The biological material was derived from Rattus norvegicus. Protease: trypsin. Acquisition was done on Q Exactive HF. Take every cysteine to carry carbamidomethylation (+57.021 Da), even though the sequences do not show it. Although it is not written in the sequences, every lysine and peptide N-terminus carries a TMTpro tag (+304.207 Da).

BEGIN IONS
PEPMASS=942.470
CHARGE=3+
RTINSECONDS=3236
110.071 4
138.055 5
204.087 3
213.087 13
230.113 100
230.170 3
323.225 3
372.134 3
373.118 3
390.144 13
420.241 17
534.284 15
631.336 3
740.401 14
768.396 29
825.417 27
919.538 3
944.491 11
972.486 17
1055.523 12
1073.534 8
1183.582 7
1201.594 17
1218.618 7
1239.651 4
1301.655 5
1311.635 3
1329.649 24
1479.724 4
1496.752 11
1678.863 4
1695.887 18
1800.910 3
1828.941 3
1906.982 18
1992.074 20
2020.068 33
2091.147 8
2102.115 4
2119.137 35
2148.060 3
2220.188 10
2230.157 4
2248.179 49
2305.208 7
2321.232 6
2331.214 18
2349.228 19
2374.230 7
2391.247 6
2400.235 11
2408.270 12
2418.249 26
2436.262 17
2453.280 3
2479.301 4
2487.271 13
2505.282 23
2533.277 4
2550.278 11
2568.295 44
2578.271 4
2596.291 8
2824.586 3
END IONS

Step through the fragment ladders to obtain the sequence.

The precursor ion (m/z 942.470, charge 3+) has a neutral mass of 2824.388 Da.

y ladder as read from the C-terminus, with water plus a proton (19.018) as the base:
y2 230.113: +211.095 = possibly N + P
y3 390.144: +160.031 = C(+57.02)
y(n) 1496.752: +1106.608 = residues left unassigned
End of the y ladder to MH+: 1328.64 = residues left unassigned

b series (read from the N-terminus; start 1.007, a proton):
b1 420.241: +419.234 = D with the terminal +304.21
b(n) 534.284: +114.043 = possibly N, or G + G
b(n) 631.336: +97.052 = P
b(n) 768.396: +137.060 = H
b(n) 825.417: +57.021 = G
b(n) 972.486: +147.069 = F
b(n) 1073.534: +101.048 = T
b(n) 1201.594: +128.060 = Q
b(n) 1329.649: +128.055 = Q
b(n) 1695.887: +366.238 = residues left unassigned
b(n) 1906.982: +211.095 = possibly N + P
b(n) 2020.068: +113.086 = L/I
b(n) 2119.137: +99.069 = V
b(n) 2248.179: +129.042 = E
b(n) 2349.228: +101.049 = T
b(n) 2436.262: +87.034 = S
b(n) 2596.291: +160.029 = C(+57.02)
From the last b ion to the whole peptide (MH+, less water): 211.09 = possibly N + P

Putting the steps together: D[114.043]PHGFTQQ[366.238][211.095]LVETSC[211.095]. This is not a full sequence. L stands for leucine or isoleucine, which have the same mass.

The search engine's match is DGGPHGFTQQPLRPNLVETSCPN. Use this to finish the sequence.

114.043 = GG (calculated 114.043)
366.238 = PLR (calculated 366.238)
211.095 = PN (calculated 211.096)
211.095 = PN (calculated 211.096)
Its calculated mass is 2824.389 Da, and the precursor gives 2824.388.

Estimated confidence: firm
Annotation: y2 (230.113) | y3 (390.144) | y13 (1496.752) | b1 (420.241) | b3 (534.284) | b4 (631.336) | b5 (768.396) | b6 (825.417) | b7 (972.486) | b8 (1073.534) | b9 (1201.594) | b10 (1329.649) | b13 (1695.887) | b15 (1906.982) | b16 (2020.068) | b17 (2119.137) | b18 (2248.179) | b19 (2349.228) | b20 (2436.262) | b21 (2596.291) | y2-NH3 (213.087) | y3-H2O (372.134) | y3-NH3 (373.118) | y13-NH3 (1479.724) | b8-H2O (1055.523) | b9-H2O (1183.582) | b10-H2O (1311.635) | b13-NH3 (1678.863) | b17-NH3 (2102.115) | b18-H2O (2230.157) | b19-H2O (2331.214) | b20-H2O (2418.249) | b21-H2O (2578.271) | a5 (740.401) | a7 (944.491) | a10 (1301.655) | a16 (1992.074) | a17 (2091.147) | a18 (2220.188) | a19 (2321.232) | a20 (2408.270) | a21 (2568.295) | imm. H (110.071)